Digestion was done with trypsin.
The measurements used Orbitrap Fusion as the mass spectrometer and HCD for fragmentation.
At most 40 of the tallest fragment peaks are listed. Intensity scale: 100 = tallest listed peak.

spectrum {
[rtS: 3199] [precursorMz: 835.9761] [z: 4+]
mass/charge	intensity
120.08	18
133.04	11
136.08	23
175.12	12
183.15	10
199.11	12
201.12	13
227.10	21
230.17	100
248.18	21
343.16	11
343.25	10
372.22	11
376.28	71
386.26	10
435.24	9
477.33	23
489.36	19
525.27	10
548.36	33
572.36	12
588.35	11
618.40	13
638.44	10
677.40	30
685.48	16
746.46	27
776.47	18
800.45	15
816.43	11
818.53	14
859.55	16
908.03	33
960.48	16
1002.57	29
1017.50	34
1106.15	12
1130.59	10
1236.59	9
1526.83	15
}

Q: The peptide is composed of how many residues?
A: It contains 27 residues.

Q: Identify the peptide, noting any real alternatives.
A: [+229.1629]-LTGAGGGGC[+57.0215]GITLLK[+229.1629]PGLEQPEVEATK[+229.1629]
Reliability: 0.99

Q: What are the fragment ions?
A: 376.28 (y1 +K[+229.1629]) | 477.33 (y2 +T) | 548.36 (y3 +A) | 677.40 (y4 +E) | 776.47 (y5 +V) | 1002.57 (y7 +PE) | 1526.83 (y12) | 343.25 (b1 +[+229.1629]-L) | 572.36 (b4 +TGA) | 800.45 (b8) | 960.48 (b9 +C[+57.0215]) | 1017.50 (b10 +G) | 1130.59 (b11 +I) | 908.03 (b15++) | 1106.15 (b19++) | 199.11 (internal PE-CO) | 227.10 (internal PE) | 525.27 (internal PGLEQ) | 685.48 (internal TLLK[+229.1629]) | 133.04 (Imm-C(cam)) | 230.17 (cleaved tag)